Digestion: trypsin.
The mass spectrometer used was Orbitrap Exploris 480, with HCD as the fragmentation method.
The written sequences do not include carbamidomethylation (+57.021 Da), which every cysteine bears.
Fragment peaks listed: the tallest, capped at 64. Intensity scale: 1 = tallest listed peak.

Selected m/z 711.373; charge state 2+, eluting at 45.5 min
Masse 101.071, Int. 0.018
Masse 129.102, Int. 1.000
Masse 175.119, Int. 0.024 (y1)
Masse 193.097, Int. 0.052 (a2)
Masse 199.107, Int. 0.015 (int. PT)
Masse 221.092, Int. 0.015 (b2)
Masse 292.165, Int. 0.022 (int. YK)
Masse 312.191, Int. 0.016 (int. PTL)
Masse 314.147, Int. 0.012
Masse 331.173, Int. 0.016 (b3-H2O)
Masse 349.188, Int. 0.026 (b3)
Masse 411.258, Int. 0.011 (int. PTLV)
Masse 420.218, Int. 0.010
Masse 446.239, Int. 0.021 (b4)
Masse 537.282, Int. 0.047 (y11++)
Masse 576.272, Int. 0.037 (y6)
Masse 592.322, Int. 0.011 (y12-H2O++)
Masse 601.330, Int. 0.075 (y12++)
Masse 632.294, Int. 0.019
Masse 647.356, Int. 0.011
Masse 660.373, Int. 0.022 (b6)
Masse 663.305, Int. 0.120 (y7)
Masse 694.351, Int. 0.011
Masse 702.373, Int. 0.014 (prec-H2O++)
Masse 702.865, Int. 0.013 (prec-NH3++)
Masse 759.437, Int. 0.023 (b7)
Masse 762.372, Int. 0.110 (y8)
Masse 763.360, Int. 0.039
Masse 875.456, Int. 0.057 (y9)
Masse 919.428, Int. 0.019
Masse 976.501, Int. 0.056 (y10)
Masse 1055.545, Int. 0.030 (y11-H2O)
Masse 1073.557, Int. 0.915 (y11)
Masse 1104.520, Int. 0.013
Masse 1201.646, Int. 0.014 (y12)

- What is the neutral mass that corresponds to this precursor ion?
  That works out to 1420.731 Da: (m/z − 1.00728) × 2.

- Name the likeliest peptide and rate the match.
  GYKPTLVSGTGGER [99%]

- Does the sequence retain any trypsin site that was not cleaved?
  Zero missed sites.

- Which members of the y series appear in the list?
  y1, y6, y7, y8, y9, y10, y11 and y12.